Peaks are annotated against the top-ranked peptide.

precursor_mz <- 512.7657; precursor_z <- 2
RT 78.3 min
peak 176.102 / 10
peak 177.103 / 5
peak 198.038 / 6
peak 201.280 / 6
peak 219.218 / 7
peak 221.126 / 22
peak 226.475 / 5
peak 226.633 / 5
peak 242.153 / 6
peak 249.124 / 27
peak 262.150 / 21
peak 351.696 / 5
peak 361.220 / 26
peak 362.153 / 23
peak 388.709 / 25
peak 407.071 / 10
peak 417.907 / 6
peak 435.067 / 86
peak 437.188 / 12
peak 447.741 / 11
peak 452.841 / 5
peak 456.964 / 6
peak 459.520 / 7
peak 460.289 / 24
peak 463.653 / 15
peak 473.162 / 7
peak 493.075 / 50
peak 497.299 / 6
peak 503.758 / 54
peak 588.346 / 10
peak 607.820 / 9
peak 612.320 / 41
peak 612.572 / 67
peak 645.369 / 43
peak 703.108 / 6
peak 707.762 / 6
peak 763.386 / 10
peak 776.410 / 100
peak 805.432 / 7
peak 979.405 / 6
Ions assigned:
262.150 y2
361.220 y3
460.289 y4
588.346 y5
645.369 y6
776.410 y7
388.709 y7^2
249.124 b2
437.188 b4
763.386 b7
362.153 b3-H2O
221.126 a2
503.758 prec-H2O^2
Suggested sequence: FTMGQVVSR 0.99
Mods: none
Formula: C44H73N13O13S
Theoretical neutral mass: 1023.5172 Da
Intensity explained: 49%
Cleavages seen: 6 of 8
From protein: Tumor necrosis factor ligand superfamily member 13 (TNFSF13, O75888)
Position in protein: 176-184
Taxon: Homo sapiens
Observed mass: 1023.517 Da
Order not shown by the fragments: F1-T2, S8-R9

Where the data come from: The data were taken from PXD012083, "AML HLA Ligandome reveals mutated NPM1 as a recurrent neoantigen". The material is from Homo sapiens. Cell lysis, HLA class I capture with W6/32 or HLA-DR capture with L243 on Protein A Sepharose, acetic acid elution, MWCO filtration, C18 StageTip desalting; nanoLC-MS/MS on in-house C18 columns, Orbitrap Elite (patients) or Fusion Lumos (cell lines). The peptides were measured without protease digestion. Fragmentation | CID.